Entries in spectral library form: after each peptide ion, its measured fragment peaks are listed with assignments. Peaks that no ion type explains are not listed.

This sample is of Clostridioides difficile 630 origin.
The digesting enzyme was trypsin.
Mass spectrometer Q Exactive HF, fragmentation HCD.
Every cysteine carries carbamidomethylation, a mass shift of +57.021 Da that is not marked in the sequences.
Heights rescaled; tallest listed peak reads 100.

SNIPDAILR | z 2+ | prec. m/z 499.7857
-----
m=174.088 h=6 = a2
m=175.119 h=8 = y1
m=185.056 h=10 = b2-NH3
m=185.092 h=7 = int(PD-CO)
m=202.083 h=90 = b2
m=213.088 h=8 = int(PD)
m=271.178 h=1 = y2-NH3
m=284.125 h=6 = int(PDA)
m=287.171 h=3 = a3
m=288.204 h=3 = y2
m=315.167 h=4 = b3
m=342.706 h=9 = y6++
m=397.209 h=4 = int(IPDA)
m=472.326 h=26 = y4
m=587.353 h=12 = y5
m=667.382 h=4 = y6-NH3
m=684.405 h=100 = y6
m=797.495 h=6 = y7
-----
Conf.: 0.99

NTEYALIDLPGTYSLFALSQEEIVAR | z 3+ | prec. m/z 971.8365
-----
m=120.081 h=21 = imm. F
m=136.076 h=24 = imm. Y
m=175.119 h=18 = y1
m=216.098 h=38 = b2
m=238.117 h=8 = int(PGT-H2O)
m=246.156 h=18 = y2
m=256.129 h=7 = int(PGT)
m=327.132 h=6 = b3-H2O
m=345.142 h=8 = b3
m=345.224 h=28 = y3
m=458.310 h=18 = y4
m=579.242 h=24 = b5
m=587.352 h=8 = y5
m=674.312 h=9 = b6-H2O
m=675.298 h=17 = b6-NH3
m=692.321 h=22 = b6
m=716.394 h=28 = y6
m=787.389 h=8 = b7-H2O
m=805.403 h=17 = b7
m=844.452 h=24 = y7
m=903.417 h=6 = b8-NH3
m=920.437 h=10 = b8
m=931.485 h=100 = y8
m=940.998 h=6 = y17++
m=1033.526 h=9 = b9
m=1044.573 h=54 = y9
m=1115.610 h=43 = y10
m=1262.667 h=40 = y11
m=1462.811 h=9 = y13
-----
Conf.: 0.99

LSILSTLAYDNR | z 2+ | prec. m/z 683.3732
-----
m=136.076 h=18 = imm. Y
m=173.129 h=20 = a2
m=175.120 h=7 = y1
m=183.114 h=4 = b2-H2O
m=199.180 h=13 = int(IL-CO)
m=201.124 h=33 = b2
m=227.176 h=6 = int(IL)
m=272.135 h=6 = y2-NH3
m=284.161 h=3 = int(LST-H2O)
m=289.162 h=57 = y2
m=296.198 h=52 = b3-H2O
m=302.172 h=2 = int(LST)
m=314.208 h=20 = b3
m=399.299 h=3 = a4
m=404.191 h=7 = y3
m=427.294 h=2 = b4
m=550.226 h=2 = y4-NH3
m=567.255 h=17 = y4
m=638.291 h=36 = y5
m=751.373 h=24 = y6
m=852.421 h=36 = y7
m=921.447 h=2 = y8-H2O
m=922.433 h=2 = y8-NH3
m=939.454 h=100 = y8
m=1052.538 h=55 = y9
m=1165.629 h=8 = y10
m=1252.659 h=3 = y11
-----
Conf.: 0.99